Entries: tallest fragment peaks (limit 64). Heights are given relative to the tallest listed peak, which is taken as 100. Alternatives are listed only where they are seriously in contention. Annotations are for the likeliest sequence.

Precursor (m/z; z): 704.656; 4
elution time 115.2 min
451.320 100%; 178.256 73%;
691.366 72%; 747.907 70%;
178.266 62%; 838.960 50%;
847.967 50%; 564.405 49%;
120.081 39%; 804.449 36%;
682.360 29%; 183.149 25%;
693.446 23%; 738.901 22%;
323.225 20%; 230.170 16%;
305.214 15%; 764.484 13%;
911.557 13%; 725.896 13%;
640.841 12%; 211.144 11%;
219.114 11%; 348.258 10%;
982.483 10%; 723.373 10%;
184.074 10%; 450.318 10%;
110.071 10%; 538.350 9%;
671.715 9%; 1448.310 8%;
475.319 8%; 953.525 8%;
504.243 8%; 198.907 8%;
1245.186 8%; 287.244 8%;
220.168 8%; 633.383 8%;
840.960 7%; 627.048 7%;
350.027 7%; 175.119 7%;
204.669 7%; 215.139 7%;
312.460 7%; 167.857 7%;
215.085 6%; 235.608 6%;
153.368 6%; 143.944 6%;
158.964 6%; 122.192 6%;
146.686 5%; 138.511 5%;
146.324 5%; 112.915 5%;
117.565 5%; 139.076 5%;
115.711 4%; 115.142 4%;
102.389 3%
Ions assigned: 451.32 y(1), 691.37 b(9)^2, 747.91 b(10)^2, 838.96 b(12)-18^2, 847.97 b(12)^2, 564.41 y(2), 120.08 imm F, 804.45 b(11)^2, 682.36 b(9)-18^2, 183.15 PL-28 internal, 693.45 y(3), 738.90 b(10)-18^2, 305.21 whole tag, 764.48 y(4), 911.56 y(5), 640.84 b(8)^2, 211.14 PL internal, 219.11 FA internal, 215.14 TI internal
Top candidate: (+304.21)-RPFSQC(+57.02)LSTIISPLFAELK(+304.21), high
Mods: a TMTpro tag on the N-terminus, carbamidomethylation on C6 and a TMTpro tag on K19; Formula: C117[13C]14H213N27[15N]4O34S; Theoretical neutral mass: 2814.5963 Da; Explained intensity: 59%; Backbone bonds with an ion: 10 of 18; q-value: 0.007; Protein: Serine/threonine-protein kinase 24 (Stk24, Q99KH8); Protein's organism: Mus musculus; Stretches of unproven order: R1-S8, P13-L14

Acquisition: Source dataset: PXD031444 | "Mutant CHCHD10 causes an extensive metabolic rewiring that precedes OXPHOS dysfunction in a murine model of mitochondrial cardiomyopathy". The sample derives from Mus musculus. Experimental condition: material: heart. Peptides were generated by digestion with trypsin. Mass spectrometer Orbitrap Fusion Lumos, fragmentation HCD.